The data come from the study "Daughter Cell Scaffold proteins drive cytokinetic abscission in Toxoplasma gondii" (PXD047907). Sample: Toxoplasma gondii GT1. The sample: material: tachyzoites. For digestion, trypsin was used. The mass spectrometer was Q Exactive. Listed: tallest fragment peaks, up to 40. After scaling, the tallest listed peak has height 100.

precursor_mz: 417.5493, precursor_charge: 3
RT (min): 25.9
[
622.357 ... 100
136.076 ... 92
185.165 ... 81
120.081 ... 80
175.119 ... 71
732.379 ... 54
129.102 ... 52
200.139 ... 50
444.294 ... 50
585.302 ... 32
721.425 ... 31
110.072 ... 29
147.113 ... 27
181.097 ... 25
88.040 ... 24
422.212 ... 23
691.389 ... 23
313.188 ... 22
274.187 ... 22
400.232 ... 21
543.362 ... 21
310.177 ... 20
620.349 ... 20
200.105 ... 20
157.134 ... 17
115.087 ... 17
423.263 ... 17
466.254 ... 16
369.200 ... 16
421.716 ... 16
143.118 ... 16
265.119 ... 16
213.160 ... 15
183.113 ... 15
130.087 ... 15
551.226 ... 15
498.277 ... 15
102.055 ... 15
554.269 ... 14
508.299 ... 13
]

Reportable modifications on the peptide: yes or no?
No modification to report.

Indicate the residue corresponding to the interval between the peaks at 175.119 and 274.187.
Gap: 99.068 | Match: valine (V) | Residue mass: 99.068

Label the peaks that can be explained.
y1 +R at 175.119; y2 +V at 274.187; y4 +SH at 498.277; y5 +S at 585.302; y6 +F at 732.379; y7-H2O++ at 421.716; y7-NH3++ at 422.212; a2 at 200.139; imm. H at 110.072; imm. F at 120.081; imm. Y at 136.076

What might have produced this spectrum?
NLYQFSSHVR - confident

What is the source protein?
Importin-beta N-terminal domain-containing protein (TGGT1_222380, A0A125YMQ8), residues 1134 to 1143.

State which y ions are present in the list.
y1, y2, y4, y5 and y6.